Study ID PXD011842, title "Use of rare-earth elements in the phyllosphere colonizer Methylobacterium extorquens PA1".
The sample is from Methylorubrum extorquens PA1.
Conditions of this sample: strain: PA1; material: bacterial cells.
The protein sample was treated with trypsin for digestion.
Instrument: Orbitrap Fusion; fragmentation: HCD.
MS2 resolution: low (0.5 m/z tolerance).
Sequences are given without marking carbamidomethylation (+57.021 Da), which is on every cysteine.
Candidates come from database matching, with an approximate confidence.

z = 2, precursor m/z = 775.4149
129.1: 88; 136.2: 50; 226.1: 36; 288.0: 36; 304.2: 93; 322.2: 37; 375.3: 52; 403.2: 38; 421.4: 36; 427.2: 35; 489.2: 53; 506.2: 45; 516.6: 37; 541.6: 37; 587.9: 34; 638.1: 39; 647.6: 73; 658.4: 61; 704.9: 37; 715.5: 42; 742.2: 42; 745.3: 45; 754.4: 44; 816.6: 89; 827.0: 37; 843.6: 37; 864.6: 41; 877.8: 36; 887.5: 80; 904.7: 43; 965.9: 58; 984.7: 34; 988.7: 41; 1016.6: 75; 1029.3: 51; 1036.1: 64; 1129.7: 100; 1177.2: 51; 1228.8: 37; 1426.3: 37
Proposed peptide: GYTVLEAASGIEALR, firm, 99%
Modified residues: none; Error: +0.3 ppm
Identified fragments: Y immonium = 136.2 | y2 = 288.0 | b3-H2O = 304.2 | b3 = 322.2 | b4-H2O = 403.2 | b4 = 421.4 | y6 = 658.4 | y7 = 745.3 | y8 = 816.6 | y9 = 887.5 | y10 = 1016.6 | y11 = 1129.7 | y12 = 1228.8